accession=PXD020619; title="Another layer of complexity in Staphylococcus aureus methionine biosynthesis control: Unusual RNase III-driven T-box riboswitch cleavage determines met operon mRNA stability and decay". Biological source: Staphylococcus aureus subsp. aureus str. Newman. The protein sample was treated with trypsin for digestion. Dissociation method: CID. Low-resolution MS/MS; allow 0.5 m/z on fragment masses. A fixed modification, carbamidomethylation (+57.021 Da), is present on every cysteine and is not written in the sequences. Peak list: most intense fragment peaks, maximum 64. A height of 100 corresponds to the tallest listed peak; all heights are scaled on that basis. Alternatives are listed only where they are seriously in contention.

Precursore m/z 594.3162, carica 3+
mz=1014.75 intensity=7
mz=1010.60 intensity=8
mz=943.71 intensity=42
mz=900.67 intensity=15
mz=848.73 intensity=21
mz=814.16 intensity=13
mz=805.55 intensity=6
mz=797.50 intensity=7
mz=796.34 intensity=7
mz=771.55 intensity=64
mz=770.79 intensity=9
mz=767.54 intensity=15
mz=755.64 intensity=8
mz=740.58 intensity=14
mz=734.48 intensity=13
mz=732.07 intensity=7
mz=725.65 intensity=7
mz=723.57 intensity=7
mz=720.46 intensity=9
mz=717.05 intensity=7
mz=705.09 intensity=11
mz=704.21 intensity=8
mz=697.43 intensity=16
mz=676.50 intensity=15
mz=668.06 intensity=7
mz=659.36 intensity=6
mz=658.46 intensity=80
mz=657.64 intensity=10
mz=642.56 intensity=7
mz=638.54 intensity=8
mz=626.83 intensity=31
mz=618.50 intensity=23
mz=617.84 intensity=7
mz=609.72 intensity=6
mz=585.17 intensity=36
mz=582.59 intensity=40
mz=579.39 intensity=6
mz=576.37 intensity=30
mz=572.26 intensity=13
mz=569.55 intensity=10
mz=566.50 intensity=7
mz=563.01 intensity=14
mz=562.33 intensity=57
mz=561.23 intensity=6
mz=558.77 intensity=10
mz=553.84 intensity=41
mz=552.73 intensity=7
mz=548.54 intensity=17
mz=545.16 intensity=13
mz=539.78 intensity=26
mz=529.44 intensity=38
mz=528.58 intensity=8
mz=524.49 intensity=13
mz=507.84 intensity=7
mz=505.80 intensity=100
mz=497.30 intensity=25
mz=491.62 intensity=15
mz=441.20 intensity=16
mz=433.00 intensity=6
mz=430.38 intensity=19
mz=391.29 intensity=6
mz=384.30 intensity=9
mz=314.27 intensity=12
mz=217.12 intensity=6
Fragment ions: 430.38 [y_4], 529.44 [y_5 +V], 658.46 [y_6 +E], 771.55 [y_7 +L], 900.67 [y_8 +E], 1014.75 [y_9 +N], 507.84 [y_9(2+)], 572.26 [y_10(2+) +E], 734.48 [y_13(2+) +PIN], 314.27 [b_2 +FR(+10)], 524.49 [b_4 +PI], 638.54 [b_5 +N], 767.54 [b_6 +E], 384.30 [b_6(2+)], 441.20 [b_7(2+) +N], 1010.60 [b_8 +E], 505.80 [b_8(2+)], 562.33 [b_9(2+) +L], 626.83 [b_10(2+) +E], 676.50 [b_11(2+) +V], 705.09 [b_12(2+) +G], 740.58 [b_13(2+) +A], 814.16 [b_14(2+) +F], 725.65 [y_13-H2O(2+)], 659.36 [y_6 M+1]
Peptide candidates:
  FR(+10)PINENELEVGAFK(+8) - firm, 99%
Modifications: a heavy SILAC label on R2 and a heavy SILAC label on K15
Chemical formula: C68[13C]12H123N15[15N]6O24
Theoretical neutral mass: 1779.9275 Da
Matched intensity: 52%
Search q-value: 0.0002
Species: Staphylococcus aureus
Precursor neutral mass: 1779.927 Da
Order not shown by the fragments: F1-R2, P3-I4